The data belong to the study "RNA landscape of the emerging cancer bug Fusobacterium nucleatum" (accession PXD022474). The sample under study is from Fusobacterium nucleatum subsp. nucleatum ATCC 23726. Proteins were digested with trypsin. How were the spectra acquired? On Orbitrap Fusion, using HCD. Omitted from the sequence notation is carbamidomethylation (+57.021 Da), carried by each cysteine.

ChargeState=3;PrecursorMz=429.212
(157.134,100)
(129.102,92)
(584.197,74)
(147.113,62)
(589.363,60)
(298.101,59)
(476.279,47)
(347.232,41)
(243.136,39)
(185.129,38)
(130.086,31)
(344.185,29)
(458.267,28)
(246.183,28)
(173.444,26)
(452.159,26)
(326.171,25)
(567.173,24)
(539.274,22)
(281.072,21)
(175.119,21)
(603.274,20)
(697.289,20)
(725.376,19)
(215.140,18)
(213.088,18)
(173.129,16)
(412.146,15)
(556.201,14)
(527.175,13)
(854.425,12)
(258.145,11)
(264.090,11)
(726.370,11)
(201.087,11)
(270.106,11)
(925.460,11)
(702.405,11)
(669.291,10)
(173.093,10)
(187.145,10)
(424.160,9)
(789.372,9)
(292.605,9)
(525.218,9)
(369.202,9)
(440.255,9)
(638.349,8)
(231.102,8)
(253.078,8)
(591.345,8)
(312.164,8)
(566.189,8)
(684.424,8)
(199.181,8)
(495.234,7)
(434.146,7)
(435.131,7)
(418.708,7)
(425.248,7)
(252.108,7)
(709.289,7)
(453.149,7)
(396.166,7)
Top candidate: CHNDGIIETVK [confident]
Chemical formula: C53H88N16O19S
Monoisotopic mass: 1284.6132 Da
Intensity explained: 51%
Bond coverage: 9 of 10
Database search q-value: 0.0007
Annotation:
(157.134,100) none
(129.102,92) y1-H2O+
(584.197,74) b5+
(147.113,62) y1+
(589.363,60) y5+
(298.101,59) b2+
(476.279,47) y4+
(347.232,41) y3+
(243.136,39) none
(185.129,38) none
(130.086,31) y1-NH3+
(344.185,29) internal-IET
(458.267,28) y4-H2O+
(246.183,28) y2+
(173.444,26) none
(452.159,26) none
(326.171,25) none
(567.173,24) b5-NH3+
(539.274,22) none
(281.072,21) none
(175.119,21) none
(603.274,20) none
(697.289,20) b6+
(725.376,19) none
(215.140,18) none
(213.088,18) none
(173.129,16) none
(412.146,15) b3+
(556.201,14) a5+
(527.175,13) b4+
(854.425,12) none
(258.145,11) none
(264.090,11) b4++
(726.370,11) none
(201.087,11) none
(270.106,11) a2+
(925.460,11) none
(702.405,11) none
(669.291,10) none
(173.093,10) none
(187.145,10) none
(424.160,9) internal-HNDG
(789.372,9) none
(292.605,9) b5++
(525.218,9) none
(369.202,9) none
(440.255,9) none
(638.349,8) none
(231.102,8) none
(253.078,8) none
(591.345,8) none
(312.164,8) none
(566.189,8) b5-H2O+
(684.424,8) y6-H2O+
(199.181,8) none
(495.234,7) none
(434.146,7) none
(435.131,7) none
(418.708,7) none
(425.248,7) none
(252.108,7) none
(709.289,7) none
(453.149,7) none
(396.166,7) none